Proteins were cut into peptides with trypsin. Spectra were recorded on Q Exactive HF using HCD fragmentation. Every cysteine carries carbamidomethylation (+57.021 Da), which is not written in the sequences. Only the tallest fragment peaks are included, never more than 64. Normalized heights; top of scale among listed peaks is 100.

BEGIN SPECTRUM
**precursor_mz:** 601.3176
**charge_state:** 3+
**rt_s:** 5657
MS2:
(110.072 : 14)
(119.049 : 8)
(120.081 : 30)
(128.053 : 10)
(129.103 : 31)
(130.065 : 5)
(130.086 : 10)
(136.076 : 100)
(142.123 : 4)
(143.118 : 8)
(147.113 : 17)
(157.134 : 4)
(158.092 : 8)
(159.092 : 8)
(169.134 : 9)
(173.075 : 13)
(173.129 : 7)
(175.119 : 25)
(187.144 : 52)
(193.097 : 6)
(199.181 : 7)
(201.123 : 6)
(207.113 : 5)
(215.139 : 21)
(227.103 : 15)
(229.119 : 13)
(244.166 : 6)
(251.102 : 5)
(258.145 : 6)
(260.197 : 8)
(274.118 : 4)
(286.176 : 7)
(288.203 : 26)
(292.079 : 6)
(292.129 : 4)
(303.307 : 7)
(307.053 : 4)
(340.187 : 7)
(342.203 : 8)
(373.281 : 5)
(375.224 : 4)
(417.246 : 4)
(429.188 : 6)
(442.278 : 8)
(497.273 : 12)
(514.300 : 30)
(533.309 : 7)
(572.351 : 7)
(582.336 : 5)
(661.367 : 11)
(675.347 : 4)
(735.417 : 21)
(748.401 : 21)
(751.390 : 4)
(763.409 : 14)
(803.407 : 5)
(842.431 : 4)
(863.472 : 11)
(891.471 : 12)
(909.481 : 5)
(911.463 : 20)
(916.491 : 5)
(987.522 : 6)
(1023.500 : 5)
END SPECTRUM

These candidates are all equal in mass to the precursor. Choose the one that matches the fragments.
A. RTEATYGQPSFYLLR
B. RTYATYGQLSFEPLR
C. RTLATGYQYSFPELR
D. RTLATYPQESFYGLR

Option C, RTLATGYQYSFPELR. Matched b and y fragment ions: 2 for A, 5 for B, 10 for C and 3 for D.

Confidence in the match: almost certain, 99%
Peak identities:
* 120.081 = F immonium
* 136.076 = Y immonium
* 158.092 = y1-NH3
* 175.119 = y1
* 187.144 = int. TL-CO
* 215.139 = int. TL
* 227.103 = int. PE
* 251.102 = int. YS
* 286.176 = int. TLA
* 288.203 = y2
* 292.129 = int. YQ
* 340.187 = int. PEL
* 417.246 = y3
* 442.278 = b4
* 497.273 = y4-NH3
* 514.300 = y4
* 582.336 = b6-H2O
* 661.367 = y5
* 735.417 = a7
* 748.401 = y6
* 763.409 = b7
* 863.472 = a8
* 891.471 = b8
* 911.463 = y7